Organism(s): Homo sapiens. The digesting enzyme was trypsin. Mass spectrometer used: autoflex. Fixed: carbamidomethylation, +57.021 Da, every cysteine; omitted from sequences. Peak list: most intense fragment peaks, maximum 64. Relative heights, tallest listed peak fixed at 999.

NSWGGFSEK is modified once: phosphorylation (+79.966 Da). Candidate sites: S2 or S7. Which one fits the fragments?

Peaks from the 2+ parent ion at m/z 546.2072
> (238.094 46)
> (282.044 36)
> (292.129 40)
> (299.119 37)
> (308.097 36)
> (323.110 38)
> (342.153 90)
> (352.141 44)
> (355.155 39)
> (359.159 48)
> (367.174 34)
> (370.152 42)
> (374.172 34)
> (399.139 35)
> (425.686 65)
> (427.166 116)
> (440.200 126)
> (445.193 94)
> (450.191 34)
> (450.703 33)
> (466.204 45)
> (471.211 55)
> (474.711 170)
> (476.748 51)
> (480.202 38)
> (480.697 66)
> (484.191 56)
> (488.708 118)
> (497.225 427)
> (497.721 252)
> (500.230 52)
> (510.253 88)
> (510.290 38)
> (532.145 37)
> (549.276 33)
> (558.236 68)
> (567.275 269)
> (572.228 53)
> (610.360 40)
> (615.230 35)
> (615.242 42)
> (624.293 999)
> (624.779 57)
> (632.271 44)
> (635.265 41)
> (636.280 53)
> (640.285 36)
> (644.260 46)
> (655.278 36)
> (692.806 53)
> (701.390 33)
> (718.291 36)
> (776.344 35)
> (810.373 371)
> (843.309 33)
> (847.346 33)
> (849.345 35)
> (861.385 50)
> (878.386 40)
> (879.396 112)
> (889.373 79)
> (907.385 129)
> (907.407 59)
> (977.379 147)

The modified site is S2, giving NS(ph)WGGFSEK. With the modification on S2 there is a fit to y5 at 567.275, y6 at 624.293 and y7 at 810.373; with it on S7 there is not.

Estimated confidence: confident
Fragment ions:
- 510.253: y4
- 567.275: y5
- 624.293: y6
- 810.373: y7
- 977.379: y8
- 282.044: b2
- 879.396: y8-98
- 440.200: y8-98^2
- 370.152: b3-98
- 427.166: b4-98
- 484.191: b5-98
- 718.291: b7-98
- 497.225: parent-98^2
- 292.129: internal GFS